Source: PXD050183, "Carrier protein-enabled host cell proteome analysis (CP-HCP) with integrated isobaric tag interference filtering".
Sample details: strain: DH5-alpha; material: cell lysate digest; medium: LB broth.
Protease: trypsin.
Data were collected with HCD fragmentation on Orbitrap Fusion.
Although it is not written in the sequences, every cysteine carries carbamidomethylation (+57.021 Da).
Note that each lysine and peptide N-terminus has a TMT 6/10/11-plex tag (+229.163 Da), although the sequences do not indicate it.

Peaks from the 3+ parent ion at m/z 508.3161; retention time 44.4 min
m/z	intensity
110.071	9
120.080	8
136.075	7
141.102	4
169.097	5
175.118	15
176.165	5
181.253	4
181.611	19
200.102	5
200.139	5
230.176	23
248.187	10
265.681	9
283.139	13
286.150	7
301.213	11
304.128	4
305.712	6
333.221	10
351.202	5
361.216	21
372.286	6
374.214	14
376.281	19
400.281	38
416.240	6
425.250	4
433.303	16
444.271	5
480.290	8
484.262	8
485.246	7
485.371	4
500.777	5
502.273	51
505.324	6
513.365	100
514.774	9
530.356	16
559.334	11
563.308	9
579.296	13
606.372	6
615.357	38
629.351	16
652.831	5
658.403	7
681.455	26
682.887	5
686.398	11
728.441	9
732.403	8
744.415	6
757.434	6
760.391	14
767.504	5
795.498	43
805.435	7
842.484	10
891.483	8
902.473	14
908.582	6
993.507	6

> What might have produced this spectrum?
AVLPANLIQAQR
Match confidence: 99%

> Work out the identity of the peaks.
ion	m/z
y1	175.118
y3	374.214
y4	502.273
y5	615.357
y6	728.441
y7	842.484
b1	301.213
b2	400.281
b3	513.365
b5	681.455
b6	795.498
b7	908.582
y2-NH3	286.150
y4-H2O	484.262
y4-NH3	485.246
a2	372.286
a3	485.371
a6	767.504
int. PA-CO	141.102
int. PA	169.097
int. QA	200.102
int. PAN	283.139

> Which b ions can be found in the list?
b1, b2, b3, b5, b6 and b7.

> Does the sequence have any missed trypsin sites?
None.

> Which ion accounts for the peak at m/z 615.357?
m/z 615.357 is labelled y5, which refers to the last 5 residues (IQAQR), charge 1+.

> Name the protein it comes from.
6-phosphogluconate dehydrogenase, decarboxylating (gnd, P00350), residues 434 to 445.